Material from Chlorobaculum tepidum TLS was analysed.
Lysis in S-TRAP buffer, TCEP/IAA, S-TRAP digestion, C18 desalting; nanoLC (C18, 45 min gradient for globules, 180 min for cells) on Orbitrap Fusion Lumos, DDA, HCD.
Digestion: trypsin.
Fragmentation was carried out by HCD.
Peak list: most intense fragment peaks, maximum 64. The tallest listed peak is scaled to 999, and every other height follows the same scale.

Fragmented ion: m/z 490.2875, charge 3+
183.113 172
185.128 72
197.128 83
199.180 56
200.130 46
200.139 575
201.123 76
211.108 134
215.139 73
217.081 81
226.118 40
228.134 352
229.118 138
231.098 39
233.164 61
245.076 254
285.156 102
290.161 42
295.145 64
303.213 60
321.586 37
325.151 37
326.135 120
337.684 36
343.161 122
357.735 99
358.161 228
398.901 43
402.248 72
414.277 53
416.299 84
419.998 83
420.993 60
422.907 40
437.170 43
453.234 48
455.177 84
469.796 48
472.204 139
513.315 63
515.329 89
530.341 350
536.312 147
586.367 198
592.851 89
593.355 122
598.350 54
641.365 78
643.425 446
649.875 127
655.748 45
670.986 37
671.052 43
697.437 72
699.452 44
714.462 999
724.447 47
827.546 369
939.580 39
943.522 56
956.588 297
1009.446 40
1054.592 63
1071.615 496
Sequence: GLNLDEIALNLRK (prob. 99%)
Mods: none | Formula: C64H113N19O20 | Calculated mass: 1467.8409 Da | Precursor mass error: -0.2 ppm | Explained intensity: 74% | Protein match: DNA-directed RNA polymerase subunit beta' (rpoC, Q8KG14) | Location: 202-214
Explained peaks: {"714.462": "y6", "200.139": "y3-NH3++", "1071.615": "y9", "643.425": "y5", "827.546": "y7", "228.134": "internal LN", "530.341": "y4", "956.588": "y8", "245.076": "internal DE", "358.161": "internal LDE", "536.312": "y9++", "472.204": "internal NLDE", "229.118": "internal LD", "649.875": "y11++", "343.161": "internal NLD", "593.355": "y10++ iso1", "285.156": "b3", "357.735": "y6++", "592.851": "y10++", "416.299": "y3", "217.081": "internal DE-CO", "641.365": "y11-NH3++", "201.123": "internal LD-CO", "185.128": "internal IA", "697.437": "y6-NH3", "1054.592": "y9-NH3", "513.315": "y4-NH3", "303.213": "y2", "414.277": "y7++", "469.796": "y8-H2O++"}